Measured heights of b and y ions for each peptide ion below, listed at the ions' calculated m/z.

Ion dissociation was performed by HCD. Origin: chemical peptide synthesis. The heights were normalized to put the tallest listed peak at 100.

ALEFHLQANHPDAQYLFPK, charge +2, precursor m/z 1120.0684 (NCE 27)
#1 [147.113,5] y(1)
#2 [185.128,5] b(2)
#3 [244.166,68] y(2)
#4 [314.171,9] b(3)
#5 [391.234,42] y(3)
#6 [504.318,12] y(4)
#7 [598.298,26] b(5)
#8 [667.381,9] y(5)
#9 [711.382,30] b(6)
#10 [722.852,4] b(13)^2+
#11 [786.881,23] b(14)^2+
#12 [795.440,4] y(6)
#13 [821.423,5] y(14)^2+
#14 [839.441,24] b(7)
#15 [866.477,17] y(7)
#16 [868.413,58] b(15)^2+
#17 [889.952,20] y(15)^2+
#18 [910.478,18] b(8)
#19 [924.955,82] b(16)^2+
#20 [963.487,24] y(16)^2+
#21 [998.489,100] b(17)^2+
#22 [1024.521,13] b(9)
#23 [1028.008,6] y(17)^2+
#24 [1047.016,5] b(18)^2+
#25 [1078.557,55] y(9)
#26 [1161.580,40] b(10)
#27 [1215.616,14] y(10)
#28 [1329.659,13] y(11)
#29 [1373.660,16] b(12)
#30 [1400.696,19] y(12)
#31 [1528.754,16] y(13)
#32 [1572.755,4] b(14)
#33 [1641.838,11] y(14)
#34 [1735.819,7] b(15)
#35 [1848.903,12] b(16)
#36 [1995.971,15] b(17)

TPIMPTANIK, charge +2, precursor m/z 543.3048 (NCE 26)
#1 [147.113,7] y(1)
#2 [199.108,16] b(2)
#3 [260.197,1] y(2)
#4 [312.192,32] b(3)
#5 [322.192,8] y(6)^2+
#6 [374.240,2] y(3)
#7 [387.713,3] y(7)^2+
#8 [443.232,23] b(4)
#9 [445.277,1] y(4)
#10 [492.781,45] y(9)^2+
#11 [546.325,2] y(5)
#12 [643.377,100] y(6)
#13 [774.418,48] y(7)
#14 [826.413,3] b(8)
#15 [887.502,30] y(8)
#16 [939.497,5] b(9)
#17 [984.555,2] y(9)

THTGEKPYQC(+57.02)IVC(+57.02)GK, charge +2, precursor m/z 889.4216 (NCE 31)
#1 [147.113,5] y(1)
#2 [204.134,23] y(2)
#3 [239.114,100] b(2)
#4 [340.162,30] b(3)
#5 [364.165,89] y(3)
#6 [397.183,5] b(4)
#7 [463.233,40] y(4)
#8 [526.226,28] b(5)
#9 [576.317,7] y(5)
#10 [601.767,13] b(10)^2+
#11 [626.812,4] y(10)^2+
#12 [654.321,32] b(6)
#13 [658.309,10] b(11)^2+
#14 [707.843,6] b(12)^2+
#15 [736.348,17] y(6)
#16 [770.368,28] y(13)^2+
#17 [787.858,5] b(13)^2+
#18 [816.369,2] b(14)^2+
#19 [838.898,11] y(14)^2+
#20 [864.407,8] y(7)
#21 [914.437,7] b(8)
#22 [1027.470,5] y(8)
#23 [1042.495,8] b(9)
#24 [1124.523,70] y(9)
#25 [1202.526,7] b(10)
#26 [1252.618,13] y(10)
#27 [1315.610,12] b(11)
#28 [1381.660,2] y(11)
#29 [1414.678,20] b(12)
#30 [1438.682,17] y(12)
#31 [1539.729,22] y(13)
#32 [1574.709,2] b(13)